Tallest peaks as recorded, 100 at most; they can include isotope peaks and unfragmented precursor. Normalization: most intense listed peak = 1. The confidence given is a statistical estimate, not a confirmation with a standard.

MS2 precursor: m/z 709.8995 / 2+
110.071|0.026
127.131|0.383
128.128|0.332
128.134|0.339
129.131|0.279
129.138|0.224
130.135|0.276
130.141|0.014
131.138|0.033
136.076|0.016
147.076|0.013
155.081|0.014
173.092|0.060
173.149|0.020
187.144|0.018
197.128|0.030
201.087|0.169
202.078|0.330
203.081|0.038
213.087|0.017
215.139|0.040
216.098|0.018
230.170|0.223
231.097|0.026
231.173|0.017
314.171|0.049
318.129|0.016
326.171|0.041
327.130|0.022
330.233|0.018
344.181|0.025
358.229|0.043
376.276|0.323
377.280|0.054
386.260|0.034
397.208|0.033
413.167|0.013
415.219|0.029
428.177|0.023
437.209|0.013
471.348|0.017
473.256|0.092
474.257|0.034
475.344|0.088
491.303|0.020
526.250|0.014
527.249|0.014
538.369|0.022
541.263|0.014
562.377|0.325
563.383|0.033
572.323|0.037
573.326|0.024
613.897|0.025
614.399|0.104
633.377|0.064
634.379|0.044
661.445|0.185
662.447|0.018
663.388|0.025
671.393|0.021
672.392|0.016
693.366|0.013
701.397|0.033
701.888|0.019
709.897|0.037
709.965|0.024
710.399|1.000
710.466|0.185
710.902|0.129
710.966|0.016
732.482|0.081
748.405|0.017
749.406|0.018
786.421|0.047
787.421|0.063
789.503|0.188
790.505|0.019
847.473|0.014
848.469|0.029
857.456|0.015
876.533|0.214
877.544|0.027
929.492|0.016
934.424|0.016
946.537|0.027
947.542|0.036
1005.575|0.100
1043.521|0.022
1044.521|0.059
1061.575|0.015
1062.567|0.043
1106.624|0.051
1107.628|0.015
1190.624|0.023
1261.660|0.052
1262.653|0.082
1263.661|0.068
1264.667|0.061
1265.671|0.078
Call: [TMT6plex]-QDVVDAADK[TMT6plex] - secure
Calculated monoisotopic mass: 1417.7819 Da | Explained intensity: 39% | Bond coverage: 8 of 8 | Precursor neutral mass: 1417.784 Da | Order not fixed by the main ion series: none
Peak annotations: reporter ion at 127.131, reporter ion at 128.128, reporter ion at 128.134, reporter ion at 129.131, reporter ion at 129.138, reporter ion at 130.135, reporter ion at 130.141, reporter ion at 131.138, whole tag at 230.170, whole tag isotope at 231.173, a1 at 330.233, b1 at 358.229, y1 at 376.276, y1 isotope at 377.280, b2 at 473.256, b2 isotope at 474.257, y2 at 491.303, b3 at 572.323, b3 isotope at 573.326, y4 at 633.377, y4 isotope at 634.379, b4 at 671.393, b4 isotope at 672.392, p²⁺ at 709.897, y5 at 748.405, b5 at 786.421, y6 at 847.473, b6 at 857.456, y7 at 946.537, b8 at 1043.521, y8 at 1061.575

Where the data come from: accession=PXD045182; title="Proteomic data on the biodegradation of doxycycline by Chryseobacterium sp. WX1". The sample material stems from Chryseobacterium sp. P567. Recorded for this sample: strain: WX1; material: cells; time: 24 h; medium: doxycycline degradation medium. Enzyme used for proteolysis: trypsin. Spectra were recorded on Orbitrap Exploris 480 using HCD fragmentation.